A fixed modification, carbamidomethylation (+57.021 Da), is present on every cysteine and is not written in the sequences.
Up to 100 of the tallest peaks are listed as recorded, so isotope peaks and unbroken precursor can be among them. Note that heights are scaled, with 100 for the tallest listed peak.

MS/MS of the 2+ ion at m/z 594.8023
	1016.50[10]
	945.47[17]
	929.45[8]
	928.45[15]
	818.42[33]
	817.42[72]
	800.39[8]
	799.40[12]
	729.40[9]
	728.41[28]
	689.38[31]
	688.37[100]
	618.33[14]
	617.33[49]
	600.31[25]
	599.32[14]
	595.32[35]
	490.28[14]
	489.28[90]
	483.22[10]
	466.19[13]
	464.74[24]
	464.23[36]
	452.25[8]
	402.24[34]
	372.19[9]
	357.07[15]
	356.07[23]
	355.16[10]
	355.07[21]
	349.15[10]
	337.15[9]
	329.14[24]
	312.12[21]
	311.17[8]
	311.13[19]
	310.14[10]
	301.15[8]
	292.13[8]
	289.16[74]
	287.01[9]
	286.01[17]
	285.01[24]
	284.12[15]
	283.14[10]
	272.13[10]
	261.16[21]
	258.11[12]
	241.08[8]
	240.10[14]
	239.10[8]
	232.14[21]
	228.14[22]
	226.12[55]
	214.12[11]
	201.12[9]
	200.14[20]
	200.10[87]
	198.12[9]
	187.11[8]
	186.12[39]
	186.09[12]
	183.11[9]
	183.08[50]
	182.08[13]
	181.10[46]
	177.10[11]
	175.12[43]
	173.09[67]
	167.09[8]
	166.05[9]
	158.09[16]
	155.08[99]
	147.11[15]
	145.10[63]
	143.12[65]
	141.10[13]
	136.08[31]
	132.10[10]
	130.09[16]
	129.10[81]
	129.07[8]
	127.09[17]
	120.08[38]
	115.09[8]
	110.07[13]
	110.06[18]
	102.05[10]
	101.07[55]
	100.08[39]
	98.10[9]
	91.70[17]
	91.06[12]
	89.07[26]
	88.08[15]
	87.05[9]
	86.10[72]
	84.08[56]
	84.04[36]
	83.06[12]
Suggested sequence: ATAQEAQSLGGR (firm, 99%)
Calculated mass: 1187.5895 Da
Mass error: +0.5 ppm
Explained intensity: 57%
Observed mass: 1187.590 Da
Residues the ladder does not order: A1-T2
Labelled peaks:
- 688.37: y7
- 155.08: b2-H2O
- 489.28: y5
- 200.10: AQ internal
- 289.16: y3
- 817.42: y8
- 86.10: imm(L/I)
- 173.09: b2
- 145.10: a2
- 101.07: imm(Q)
- 226.12: b3-H2O
- 617.33: y6
- 175.12: y1
- 84.04: imm(E-H2O)
- 464.23: y9-H2O^2+
- 402.24: y4
- 818.42: y8 isotope
- 689.38: y7 isotope
- 600.31: y6-NH3
- 329.14: AQE internal
- 464.74: y9-H2O^2+ isotope
- 228.14: LGG internal
- 232.14: y2
- 311.13: AQE-H2O internal
- 945.47: y9
- 158.09: y1-NH3
- 928.45: y9-NH3
- 490.28: y5 isotope
- 240.10: QE-H2O internal
- 599.32: y6-H2O
- 258.11: QE internal
- 799.40: y8-H2O
- 272.13: y3-NH3
- 355.16: b4-NH3
- 483.22: b5-H2O
- 283.14: TAQ-H2O internal
- 102.05: imm(E)
- 183.11: SL-H2O internal
- 201.12: SL internal
- 372.19: b4
- 929.45: y9-NH3 isotope
- 301.15: TAQ internal
- 800.39: y8-NH3

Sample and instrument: Sample details: genotype: wild type. Cleaved with trypsin. For these spectra the fragmentation method was HCD.